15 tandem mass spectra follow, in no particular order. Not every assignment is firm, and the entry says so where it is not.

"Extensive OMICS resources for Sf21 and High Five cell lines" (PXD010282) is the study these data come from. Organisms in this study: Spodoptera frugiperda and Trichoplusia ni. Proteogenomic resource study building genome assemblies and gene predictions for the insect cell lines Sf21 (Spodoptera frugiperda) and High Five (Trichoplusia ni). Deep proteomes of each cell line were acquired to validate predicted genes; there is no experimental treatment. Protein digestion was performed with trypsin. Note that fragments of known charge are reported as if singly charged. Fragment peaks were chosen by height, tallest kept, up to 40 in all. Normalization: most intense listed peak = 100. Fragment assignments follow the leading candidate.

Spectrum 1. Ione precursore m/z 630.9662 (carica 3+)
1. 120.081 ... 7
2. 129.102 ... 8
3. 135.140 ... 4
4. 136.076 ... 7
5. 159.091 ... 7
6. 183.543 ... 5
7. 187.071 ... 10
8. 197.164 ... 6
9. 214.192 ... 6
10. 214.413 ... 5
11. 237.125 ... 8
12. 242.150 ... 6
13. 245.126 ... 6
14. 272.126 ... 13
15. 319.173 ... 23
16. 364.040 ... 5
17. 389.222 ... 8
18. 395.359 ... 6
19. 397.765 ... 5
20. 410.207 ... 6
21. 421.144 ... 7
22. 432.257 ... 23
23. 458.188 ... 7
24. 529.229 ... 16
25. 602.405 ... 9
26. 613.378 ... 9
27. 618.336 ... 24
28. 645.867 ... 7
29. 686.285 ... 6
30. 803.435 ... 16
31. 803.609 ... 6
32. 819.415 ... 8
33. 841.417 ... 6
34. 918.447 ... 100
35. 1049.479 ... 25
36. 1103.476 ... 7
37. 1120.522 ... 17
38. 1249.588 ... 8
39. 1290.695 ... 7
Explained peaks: {"immonium W": 159.09, "b2": 187.07, "int. IQ": 242.15, "y2-NH3": 245.13, "int. AEA": 272.13, "y3": 319.17, "y4": 432.26, "b5": 458.19, "b6": 529.23, "y5": 618.34, "b9": 841.42, "y8": 918.45, "y9": 1049.48, "y10": 1120.52}
Top candidate: ADAEAAIQAMN[Deamidated]GQWLGSR with an M+1 precursor - 85%

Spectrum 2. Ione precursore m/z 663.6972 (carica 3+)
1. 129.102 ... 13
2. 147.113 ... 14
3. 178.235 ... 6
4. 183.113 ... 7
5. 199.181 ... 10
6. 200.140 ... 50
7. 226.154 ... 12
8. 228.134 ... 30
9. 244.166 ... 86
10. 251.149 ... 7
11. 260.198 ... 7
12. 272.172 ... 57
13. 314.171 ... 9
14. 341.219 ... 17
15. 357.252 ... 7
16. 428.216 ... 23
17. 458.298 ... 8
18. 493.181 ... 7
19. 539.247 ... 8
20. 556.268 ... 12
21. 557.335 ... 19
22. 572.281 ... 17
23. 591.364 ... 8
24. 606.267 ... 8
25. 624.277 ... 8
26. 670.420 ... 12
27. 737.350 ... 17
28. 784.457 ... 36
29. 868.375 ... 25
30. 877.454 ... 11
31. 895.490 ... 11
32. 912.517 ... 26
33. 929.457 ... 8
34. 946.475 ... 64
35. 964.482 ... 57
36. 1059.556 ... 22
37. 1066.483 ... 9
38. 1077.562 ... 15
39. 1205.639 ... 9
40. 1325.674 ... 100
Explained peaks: {"y1-H2O": 129.10, "y1": 147.11, "a2": 200.14, "y2-H2O": 226.15, "b2": 228.13, "y2": 244.17, "int. IH": 251.15, "int. IEA": 314.17, "b3": 341.22, "y3": 357.25, "int. NIEA": 428.22, "y5": 557.34, "b5": 591.36, "y6": 670.42, "y7": 784.46, "b8": 877.45, "y8-NH3": 895.49, "y8": 912.52, "b9-H2O": 946.48, "b9": 964.48, "b10-H2O": 1059.56, "b10": 1077.56, "b11": 1205.64}
Top candidate: NLIIHNN[Deamidated]GSIQNIEAIPK - 85% / NLIIHN[Deamidated]NGSIQNIEAIPK - 15%
The doubt is over which residue is modified.

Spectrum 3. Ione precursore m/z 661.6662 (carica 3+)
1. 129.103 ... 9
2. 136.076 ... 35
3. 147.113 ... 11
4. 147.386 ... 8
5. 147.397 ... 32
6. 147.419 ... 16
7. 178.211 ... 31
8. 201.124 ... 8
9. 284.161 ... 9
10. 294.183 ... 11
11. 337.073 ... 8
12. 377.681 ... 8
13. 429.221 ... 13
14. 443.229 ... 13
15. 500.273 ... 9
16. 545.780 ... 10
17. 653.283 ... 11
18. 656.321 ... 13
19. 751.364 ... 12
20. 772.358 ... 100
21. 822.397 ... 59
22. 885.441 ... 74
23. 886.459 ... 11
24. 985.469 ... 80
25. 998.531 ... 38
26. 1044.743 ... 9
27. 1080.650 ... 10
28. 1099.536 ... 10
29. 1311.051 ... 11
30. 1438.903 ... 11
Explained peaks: {"y1-H2O": 129.10, "immonium Y": 136.08, "y1": 147.11, "y2": 294.18, "b7-H2O²⁺": 377.68, "b8²⁺": 443.23, "y6": 751.36, "b7": 772.36, "y7": 822.40, "b8": 885.44, "y8": 985.47, "b9": 998.53}
Top candidate: TSRPNTN[Deamidated]ILYANDEVFK - 50% / TSRPN[Deamidated]TNILYANDEVFK - 40%
The doubt is over which residue is modified.

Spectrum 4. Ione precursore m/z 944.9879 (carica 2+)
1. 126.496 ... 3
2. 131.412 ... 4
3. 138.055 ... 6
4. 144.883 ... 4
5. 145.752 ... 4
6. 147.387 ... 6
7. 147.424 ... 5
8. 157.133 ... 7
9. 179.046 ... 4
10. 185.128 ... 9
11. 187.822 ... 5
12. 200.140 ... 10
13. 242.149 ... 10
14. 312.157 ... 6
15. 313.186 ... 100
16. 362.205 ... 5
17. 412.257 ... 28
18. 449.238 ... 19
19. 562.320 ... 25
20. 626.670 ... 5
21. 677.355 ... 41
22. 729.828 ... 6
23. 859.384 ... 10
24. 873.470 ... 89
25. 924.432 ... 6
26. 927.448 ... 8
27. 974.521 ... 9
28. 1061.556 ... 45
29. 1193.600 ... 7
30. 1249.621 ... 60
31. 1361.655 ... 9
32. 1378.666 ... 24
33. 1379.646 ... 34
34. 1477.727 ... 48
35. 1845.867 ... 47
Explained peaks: {"a2": 157.13, "b2": 185.13, "int. PVD": 312.16, "b3": 313.19, "y3": 362.21, "b4": 412.26, "y4": 449.24, "y5": 562.32, "y6": 677.36, "y8": 873.47, "y9": 974.52, "y10": 1061.56, "y12": 1249.62, "y13": 1378.67, "y14": 1477.73}
Top candidate: ALQVVEGMSTPVDLSNTK - 99%

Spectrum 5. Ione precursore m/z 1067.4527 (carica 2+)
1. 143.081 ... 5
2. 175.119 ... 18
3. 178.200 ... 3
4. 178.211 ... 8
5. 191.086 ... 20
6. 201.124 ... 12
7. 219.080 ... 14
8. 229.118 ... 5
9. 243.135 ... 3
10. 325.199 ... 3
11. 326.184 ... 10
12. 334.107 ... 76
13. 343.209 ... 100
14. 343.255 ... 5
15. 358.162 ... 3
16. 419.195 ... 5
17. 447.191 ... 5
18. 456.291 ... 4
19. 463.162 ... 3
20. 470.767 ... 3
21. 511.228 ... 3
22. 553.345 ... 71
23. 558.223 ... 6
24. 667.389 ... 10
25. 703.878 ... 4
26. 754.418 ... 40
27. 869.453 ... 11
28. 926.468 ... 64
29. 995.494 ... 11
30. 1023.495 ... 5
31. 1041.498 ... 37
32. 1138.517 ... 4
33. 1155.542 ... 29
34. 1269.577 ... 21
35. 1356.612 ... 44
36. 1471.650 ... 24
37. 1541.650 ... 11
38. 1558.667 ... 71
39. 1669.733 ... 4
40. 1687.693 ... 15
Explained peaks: {"y1": 175.12, "a2": 191.09, "int. DL-CO": 201.12, "b2": 219.08, "int. DL": 229.12, "int. LE": 243.14, "y3-H2O": 325.20, "y3-NH3": 326.18, "b3": 334.11, "y3": 343.21, "int. DLE": 358.16, "a4": 419.20, "b4": 447.19, "y4": 456.29, "y5": 553.35, "b5-H2O": 558.22, "y6": 667.39, "y7": 754.42, "y8": 869.45, "y9": 926.47, "y10-H2O": 1023.50, "y10": 1041.50, "y11-NH3": 1138.52, "y11": 1155.54, "y12": 1269.58, "y13": 1356.61, "y14": 1471.65, "y15-NH3": 1541.65, "y15": 1558.67}
Top candidate: SMDLESDSNNN[Deamidated]GDSNPLPAR - 99%

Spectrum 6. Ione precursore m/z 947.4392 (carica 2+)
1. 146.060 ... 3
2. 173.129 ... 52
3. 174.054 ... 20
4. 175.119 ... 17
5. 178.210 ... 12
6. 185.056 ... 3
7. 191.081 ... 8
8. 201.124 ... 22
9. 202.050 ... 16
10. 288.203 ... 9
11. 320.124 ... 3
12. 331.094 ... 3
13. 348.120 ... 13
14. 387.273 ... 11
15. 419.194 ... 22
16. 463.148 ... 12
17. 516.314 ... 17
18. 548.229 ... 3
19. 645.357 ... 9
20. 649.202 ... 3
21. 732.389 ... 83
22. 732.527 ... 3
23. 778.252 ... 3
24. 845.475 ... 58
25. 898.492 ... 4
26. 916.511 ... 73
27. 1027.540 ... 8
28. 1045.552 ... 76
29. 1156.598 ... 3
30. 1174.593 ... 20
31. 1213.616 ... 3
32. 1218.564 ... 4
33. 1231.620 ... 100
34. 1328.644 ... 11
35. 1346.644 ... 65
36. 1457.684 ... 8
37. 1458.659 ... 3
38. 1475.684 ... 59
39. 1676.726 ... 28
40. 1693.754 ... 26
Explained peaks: {"a2": 173.13, "y1": 175.12, "b2": 201.12, "y2": 288.20, "int. W[Dioxidation]E-CO": 320.12, "int. W[Dioxidation]E": 348.12, "y3": 387.27, "b3": 419.19, "int. W[Dioxidation]ED": 463.15, "y4": 516.31, "b4": 548.23, "y5": 645.36, "y6": 732.39, "y7": 845.48, "y8-H2O": 898.49, "y8": 916.51, "y9-H2O": 1027.54, "y9": 1045.55, "y10": 1174.59, "y11-H2O": 1213.62, "y11": 1231.62, "y12-H2O": 1328.64, "y12": 1346.64, "y13-H2O": 1457.68, "y13-NH3": 1458.66, "y13": 1475.68, "y14-NH3": 1676.73, "y14": 1693.75}
Top candidate: SIW[Dioxidation]EDGEEALSEEVLR - 90%

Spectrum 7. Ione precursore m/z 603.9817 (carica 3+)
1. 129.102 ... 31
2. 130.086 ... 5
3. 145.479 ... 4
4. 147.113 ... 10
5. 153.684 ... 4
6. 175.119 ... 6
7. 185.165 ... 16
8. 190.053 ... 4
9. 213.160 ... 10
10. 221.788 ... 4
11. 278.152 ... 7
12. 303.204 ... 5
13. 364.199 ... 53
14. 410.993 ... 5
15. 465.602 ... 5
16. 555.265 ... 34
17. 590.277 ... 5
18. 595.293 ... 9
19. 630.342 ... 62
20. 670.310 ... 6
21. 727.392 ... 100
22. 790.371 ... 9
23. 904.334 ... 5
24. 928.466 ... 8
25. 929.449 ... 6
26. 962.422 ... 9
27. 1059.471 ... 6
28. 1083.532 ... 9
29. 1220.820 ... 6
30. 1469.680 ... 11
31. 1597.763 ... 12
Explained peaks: {"y1": 175.12, "a2": 185.17, "b2": 213.16, "y6²⁺": 364.20, "y5": 630.34, "y6": 727.39, "y9": 928.47, "y15": 1469.68, "y16": 1597.76}
Top candidate: LVKPGASNN[Deamidated]GGSPPC[Carbamidomethyl]VVR - 75% / LVKPGASN[Deamidated]NGGSPPC[Carbamidomethyl]VVR - 10%
The doubt is over which residue is modified.

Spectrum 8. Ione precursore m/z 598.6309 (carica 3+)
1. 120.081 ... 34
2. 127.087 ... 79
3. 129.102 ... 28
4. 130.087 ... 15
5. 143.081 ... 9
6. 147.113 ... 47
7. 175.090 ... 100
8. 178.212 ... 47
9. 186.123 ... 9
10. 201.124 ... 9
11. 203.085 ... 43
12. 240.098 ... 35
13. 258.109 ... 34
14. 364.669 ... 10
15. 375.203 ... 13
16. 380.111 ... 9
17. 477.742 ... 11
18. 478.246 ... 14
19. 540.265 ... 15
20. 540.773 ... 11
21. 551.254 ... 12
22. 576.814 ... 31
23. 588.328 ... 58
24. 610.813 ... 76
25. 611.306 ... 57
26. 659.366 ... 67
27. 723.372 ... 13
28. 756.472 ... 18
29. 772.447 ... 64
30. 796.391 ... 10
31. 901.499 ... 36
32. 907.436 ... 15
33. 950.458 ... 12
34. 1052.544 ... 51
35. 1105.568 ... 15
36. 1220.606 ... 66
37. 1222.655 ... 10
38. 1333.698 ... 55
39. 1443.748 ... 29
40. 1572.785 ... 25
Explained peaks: {"immonium F": 120.08, "y1-H2O": 129.10, "y1-NH3": 130.09, "y1": 147.11, "a2": 175.09, "b2": 203.09, "int. EQ-H2O": 240.10, "int. EQ": 258.11, "y3": 375.20, "y5": 588.33, "y11²⁺": 610.81, "y6": 659.37, "y7": 772.45, "y8": 901.50, "y10": 1105.57, "y11": 1220.61, "y12": 1333.70, "y13-H2O": 1443.75, "y14-H2O": 1572.79}
Top candidate: AMEQLN[Deamidated]GFELAGRPMK with an M+1 precursor - 90%

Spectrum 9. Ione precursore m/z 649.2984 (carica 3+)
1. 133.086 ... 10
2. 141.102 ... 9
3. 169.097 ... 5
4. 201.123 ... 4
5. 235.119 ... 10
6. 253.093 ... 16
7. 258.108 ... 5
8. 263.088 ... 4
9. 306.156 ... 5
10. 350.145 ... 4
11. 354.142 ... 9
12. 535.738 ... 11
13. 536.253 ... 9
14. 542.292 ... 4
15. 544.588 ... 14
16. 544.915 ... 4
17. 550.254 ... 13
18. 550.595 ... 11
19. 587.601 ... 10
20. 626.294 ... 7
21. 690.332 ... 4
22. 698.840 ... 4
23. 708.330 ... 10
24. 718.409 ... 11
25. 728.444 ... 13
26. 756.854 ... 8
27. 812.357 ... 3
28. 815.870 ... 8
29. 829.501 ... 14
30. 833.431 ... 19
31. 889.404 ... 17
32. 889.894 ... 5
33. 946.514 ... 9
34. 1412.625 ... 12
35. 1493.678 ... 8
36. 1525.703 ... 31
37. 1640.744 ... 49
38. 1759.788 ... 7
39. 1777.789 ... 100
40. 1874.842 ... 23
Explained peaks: -
Top candidate: no confident match

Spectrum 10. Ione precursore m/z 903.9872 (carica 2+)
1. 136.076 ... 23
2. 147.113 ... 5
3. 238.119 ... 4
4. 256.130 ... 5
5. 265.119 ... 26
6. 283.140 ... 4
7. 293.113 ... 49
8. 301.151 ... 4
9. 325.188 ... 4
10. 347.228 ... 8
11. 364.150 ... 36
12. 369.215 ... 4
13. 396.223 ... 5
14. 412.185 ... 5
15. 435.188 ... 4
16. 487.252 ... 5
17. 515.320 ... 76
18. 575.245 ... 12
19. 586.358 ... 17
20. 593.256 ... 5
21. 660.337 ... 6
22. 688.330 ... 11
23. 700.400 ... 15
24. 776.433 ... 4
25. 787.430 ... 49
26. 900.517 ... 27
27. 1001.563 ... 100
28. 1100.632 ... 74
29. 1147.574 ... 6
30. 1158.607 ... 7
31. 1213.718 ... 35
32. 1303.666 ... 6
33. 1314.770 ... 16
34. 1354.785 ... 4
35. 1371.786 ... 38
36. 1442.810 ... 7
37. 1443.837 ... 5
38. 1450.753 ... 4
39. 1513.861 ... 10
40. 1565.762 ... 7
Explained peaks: {"immonium Y": 136.08, "y1": 147.11, "int. PAS-H2O": 238.12, "int. PAS": 256.13, "a2": 265.12, "int. NAP": 283.14, "b2": 293.11, "int. AAGT": 301.15, "y3": 347.23, "b3": 364.15, "int. PASI": 369.22, "b4": 435.19, "y5": 515.32, "b6-H2O": 575.25, "y6": 586.36, "b6": 593.26, "b7-H2O": 688.33, "y7": 700.40, "y8": 787.43, "y9": 900.52, "y10": 1001.56, "y11": 1100.63, "y12": 1213.72, "y13": 1314.77, "y14": 1371.79, "y15": 1442.81, "y16": 1513.86}
Top candidate: YEAAGTLVTLSNAPASIK with an M+1 precursor - 99%

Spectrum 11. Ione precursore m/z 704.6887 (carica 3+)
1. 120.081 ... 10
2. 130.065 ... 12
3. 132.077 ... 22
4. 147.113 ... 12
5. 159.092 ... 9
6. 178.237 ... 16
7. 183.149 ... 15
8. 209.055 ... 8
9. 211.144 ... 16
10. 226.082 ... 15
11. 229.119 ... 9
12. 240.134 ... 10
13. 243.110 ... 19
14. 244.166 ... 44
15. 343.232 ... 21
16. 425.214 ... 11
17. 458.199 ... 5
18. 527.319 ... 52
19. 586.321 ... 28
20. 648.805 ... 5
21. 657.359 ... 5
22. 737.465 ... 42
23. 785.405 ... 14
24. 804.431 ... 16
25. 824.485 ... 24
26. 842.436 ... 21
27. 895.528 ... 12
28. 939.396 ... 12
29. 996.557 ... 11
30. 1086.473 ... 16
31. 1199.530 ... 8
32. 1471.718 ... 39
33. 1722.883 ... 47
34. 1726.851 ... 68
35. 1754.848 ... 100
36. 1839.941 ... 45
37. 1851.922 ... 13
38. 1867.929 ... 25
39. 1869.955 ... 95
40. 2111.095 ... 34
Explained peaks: {"immonium F": 120.08, "y1": 147.11, "immonium W": 159.09, "int. PL-CO": 183.15, "int. PL": 211.14, "b2-NH3": 226.08, "b2": 243.11, "y3": 343.23, "y5": 527.32, "y7": 737.47, "y15²⁺": 804.43, "y8": 824.49, "y9": 895.53, "b10-H2O": 1199.53, "y16": 1722.88, "y17-H2O": 1851.92, "y17": 1869.96}
Top candidate: NQFN[Deamidated]GRDPWTASPLPSPVK - 90%

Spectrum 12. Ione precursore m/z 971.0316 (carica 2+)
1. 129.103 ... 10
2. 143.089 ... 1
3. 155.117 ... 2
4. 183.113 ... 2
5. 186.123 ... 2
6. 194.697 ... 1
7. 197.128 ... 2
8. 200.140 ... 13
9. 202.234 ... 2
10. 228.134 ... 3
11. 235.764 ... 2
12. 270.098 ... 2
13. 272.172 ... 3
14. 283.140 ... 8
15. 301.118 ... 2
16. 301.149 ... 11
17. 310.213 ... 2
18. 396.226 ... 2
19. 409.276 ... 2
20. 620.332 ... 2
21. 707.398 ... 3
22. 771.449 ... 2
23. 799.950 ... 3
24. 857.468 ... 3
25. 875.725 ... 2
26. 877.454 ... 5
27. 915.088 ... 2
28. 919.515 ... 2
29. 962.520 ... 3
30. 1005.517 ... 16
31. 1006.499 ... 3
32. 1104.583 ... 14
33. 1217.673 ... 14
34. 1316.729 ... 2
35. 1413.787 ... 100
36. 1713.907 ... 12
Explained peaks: {"int. GK": 186.12, "int. PV": 197.13, "a2": 200.14, "b2": 228.13, "y2": 272.17, "int. N[Deamidated]GK": 301.15, "int. PVL": 310.21, "y12²⁺": 707.40, "y13²⁺": 771.45, "y14²⁺": 799.95, "y15²⁺": 857.47, "y7": 877.45, "prec-NH3²⁺": 962.52, "y8": 1005.52, "y9": 1104.58, "y10": 1217.67, "y11": 1316.73, "y12": 1413.79}
Top candidate: NIN[Deamidated]GKPVLVQNINTYPR - 90%

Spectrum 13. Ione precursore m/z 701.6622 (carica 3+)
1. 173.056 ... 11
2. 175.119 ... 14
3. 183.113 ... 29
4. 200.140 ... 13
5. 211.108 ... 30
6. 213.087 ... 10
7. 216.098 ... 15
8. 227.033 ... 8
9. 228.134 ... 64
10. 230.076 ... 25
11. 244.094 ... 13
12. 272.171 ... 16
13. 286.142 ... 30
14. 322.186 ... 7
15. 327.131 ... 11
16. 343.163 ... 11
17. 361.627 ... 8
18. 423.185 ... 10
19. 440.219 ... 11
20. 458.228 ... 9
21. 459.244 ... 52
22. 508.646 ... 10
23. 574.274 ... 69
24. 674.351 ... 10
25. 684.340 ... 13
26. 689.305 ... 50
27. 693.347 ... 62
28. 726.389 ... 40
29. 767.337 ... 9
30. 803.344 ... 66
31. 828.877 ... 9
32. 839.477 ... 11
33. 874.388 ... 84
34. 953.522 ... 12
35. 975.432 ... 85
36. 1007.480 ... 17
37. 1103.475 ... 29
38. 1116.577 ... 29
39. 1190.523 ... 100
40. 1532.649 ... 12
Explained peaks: {"y1": 175.12, "a2": 200.14, "b2-NH3": 211.11, "int. SQ": 216.10, "b2": 228.13, "int. DN": 230.08, "int. NE": 244.09, "y2": 322.19, "int. IDN": 343.16, "b4-H2O": 440.22, "b4": 458.23, "y3": 459.24, "y4": 574.27, "y5": 689.31, "y6": 803.34, "y7": 874.39, "y8": 975.43, "y9": 1103.48, "y10": 1190.52, "y13": 1532.65}
Top candidate: LNETIDNLSQTANN[Deamidated]DHFR - 95%

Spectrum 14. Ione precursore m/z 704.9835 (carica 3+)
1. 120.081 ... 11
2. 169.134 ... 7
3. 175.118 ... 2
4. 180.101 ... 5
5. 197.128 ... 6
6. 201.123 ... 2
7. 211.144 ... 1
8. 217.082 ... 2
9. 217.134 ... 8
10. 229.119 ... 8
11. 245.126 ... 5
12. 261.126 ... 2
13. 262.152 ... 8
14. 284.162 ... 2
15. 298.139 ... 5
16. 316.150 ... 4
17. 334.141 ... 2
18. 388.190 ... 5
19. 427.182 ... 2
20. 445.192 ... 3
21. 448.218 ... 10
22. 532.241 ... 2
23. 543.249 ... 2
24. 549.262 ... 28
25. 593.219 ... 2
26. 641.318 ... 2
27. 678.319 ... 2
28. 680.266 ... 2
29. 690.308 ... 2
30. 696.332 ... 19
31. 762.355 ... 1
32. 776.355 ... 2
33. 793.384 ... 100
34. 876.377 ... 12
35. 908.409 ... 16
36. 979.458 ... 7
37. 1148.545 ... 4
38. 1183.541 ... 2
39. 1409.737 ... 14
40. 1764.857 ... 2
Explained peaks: {"immonium F": 120.08, "int. PV-CO": 169.13, "y1": 175.12, "int. PV": 197.13, "a2": 201.12, "int. SE": 217.08, "b2": 229.12, "y2-NH3": 245.13, "y2": 262.15, "int. PVS": 284.16, "b3-H2O": 298.14, "b3": 316.15, "int. FAD": 334.14, "y7-H2O²⁺": 388.19, "b4-H2O": 427.18, "b4": 445.19, "y4": 448.22, "y5-NH3": 532.24, "y5": 549.26, "b6": 641.32, "y6-H2O": 678.32, "y6": 696.33, "y7-NH3": 776.36, "y7": 793.38, "y8": 908.41, "y9": 979.46, "y11": 1183.54}
Top candidate: LDSEPVSSN[Deamidated]GFADPFTGESR - 90%

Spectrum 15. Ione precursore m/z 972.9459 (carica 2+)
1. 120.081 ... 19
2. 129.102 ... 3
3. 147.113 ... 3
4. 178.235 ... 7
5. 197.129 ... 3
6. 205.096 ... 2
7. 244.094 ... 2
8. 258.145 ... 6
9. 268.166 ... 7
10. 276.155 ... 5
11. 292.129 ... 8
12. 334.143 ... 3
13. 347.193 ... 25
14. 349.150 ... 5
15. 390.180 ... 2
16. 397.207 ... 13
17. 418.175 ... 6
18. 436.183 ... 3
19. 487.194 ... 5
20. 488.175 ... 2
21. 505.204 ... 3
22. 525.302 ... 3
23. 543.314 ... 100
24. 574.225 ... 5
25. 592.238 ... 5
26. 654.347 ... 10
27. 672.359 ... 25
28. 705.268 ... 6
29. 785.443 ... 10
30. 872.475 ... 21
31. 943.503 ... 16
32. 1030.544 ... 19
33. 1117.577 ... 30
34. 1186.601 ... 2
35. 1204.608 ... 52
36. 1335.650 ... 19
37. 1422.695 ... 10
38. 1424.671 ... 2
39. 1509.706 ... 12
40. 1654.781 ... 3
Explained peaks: {"immonium F": 120.08, "y1-H2O": 129.10, "y1": 147.11, "int. PV": 197.13, "int. GF": 205.10, "y2-H2O": 258.15, "int. PVA": 268.17, "y2": 276.16, "b3": 292.13, "y3": 347.19, "b4": 349.15, "int. EPVA": 397.21, "b5-H2O": 418.18, "b5": 436.18, "b6-H2O": 505.20, "y5-H2O": 525.30, "y5": 543.31, "b7-H2O": 592.24, "y6-H2O": 654.35, "y6": 672.36, "y7": 785.44, "y8": 872.48, "y9": 943.50, "y10": 1030.54, "y11": 1117.58, "y12-H2O": 1186.60, "y12": 1204.61, "y13": 1335.65, "y14": 1422.70, "y15": 1509.71}
Top candidate: SGFGSSSMSSSASIEPVAEK - 99%